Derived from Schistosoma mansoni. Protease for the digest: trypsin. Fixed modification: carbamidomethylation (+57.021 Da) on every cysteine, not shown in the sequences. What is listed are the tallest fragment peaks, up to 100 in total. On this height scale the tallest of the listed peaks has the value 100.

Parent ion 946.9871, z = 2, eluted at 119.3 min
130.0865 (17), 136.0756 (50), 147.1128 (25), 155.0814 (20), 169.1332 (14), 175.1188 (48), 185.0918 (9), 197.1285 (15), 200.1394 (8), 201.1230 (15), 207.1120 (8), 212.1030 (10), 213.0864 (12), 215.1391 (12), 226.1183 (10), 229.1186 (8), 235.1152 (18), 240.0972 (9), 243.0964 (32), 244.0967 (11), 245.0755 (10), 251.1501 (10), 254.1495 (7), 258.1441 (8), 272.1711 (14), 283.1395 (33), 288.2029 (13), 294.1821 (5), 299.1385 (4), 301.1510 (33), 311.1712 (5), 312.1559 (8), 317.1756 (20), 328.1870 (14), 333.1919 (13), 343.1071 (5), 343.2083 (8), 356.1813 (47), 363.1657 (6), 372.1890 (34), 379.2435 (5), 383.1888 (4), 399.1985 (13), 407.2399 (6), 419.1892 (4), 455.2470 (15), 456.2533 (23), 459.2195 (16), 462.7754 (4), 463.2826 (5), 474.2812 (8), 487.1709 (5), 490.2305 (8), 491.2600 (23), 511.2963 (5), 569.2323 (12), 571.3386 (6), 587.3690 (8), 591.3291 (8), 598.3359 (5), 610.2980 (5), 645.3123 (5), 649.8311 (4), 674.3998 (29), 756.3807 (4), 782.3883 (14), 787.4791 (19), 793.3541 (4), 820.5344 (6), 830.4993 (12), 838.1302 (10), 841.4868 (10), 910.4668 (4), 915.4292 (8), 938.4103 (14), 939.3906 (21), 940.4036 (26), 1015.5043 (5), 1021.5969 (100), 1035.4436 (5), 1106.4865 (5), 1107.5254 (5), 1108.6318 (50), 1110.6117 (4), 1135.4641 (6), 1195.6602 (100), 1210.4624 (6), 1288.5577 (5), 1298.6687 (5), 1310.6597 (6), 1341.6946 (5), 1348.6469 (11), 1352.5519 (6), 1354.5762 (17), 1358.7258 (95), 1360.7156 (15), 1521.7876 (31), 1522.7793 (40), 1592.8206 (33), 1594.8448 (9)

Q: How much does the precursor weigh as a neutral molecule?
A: Evaluating 2 × (m/z − 1.00728) gives 1891.960 Da.

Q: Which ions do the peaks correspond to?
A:
Imm-Y: 136.0756
b2-H2O+: 155.0814
y1+: 175.1188
int. SP: 185.0918
int. IS: 201.1230
int. HI: 251.1501
b3-H2O+: 283.1395
y2+: 288.2029
b3+: 301.1510
int. QAY: 363.1657
b4+: 372.1890
y3+: 474.2812
y8++: 511.2963
y4+: 587.3690
y10++: 598.3359
b11++: 610.2980
y5+: 674.3998
y6+: 787.4791
y8+: 1021.5969
b10+: 1106.4865
y9+: 1108.6318
y10+: 1195.6602
y11-NH3+: 1341.6946
y11+: 1358.7258
y12+: 1521.7876
y12+ M+1: 1522.7793
y13+: 1592.8206

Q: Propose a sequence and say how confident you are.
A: ATQAYYSSPHISLWIR
Reliability: 0.99

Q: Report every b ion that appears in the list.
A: b3, b4, b10 and b11.

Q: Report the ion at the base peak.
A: That peak, m/z 1195.6602, is y10+: the last 10 residues (SSPHISLWIR), charge 1+.

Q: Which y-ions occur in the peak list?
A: y1, y2, y3, y4, y5, y6, y8, y9, y10, y11, y12 and y13.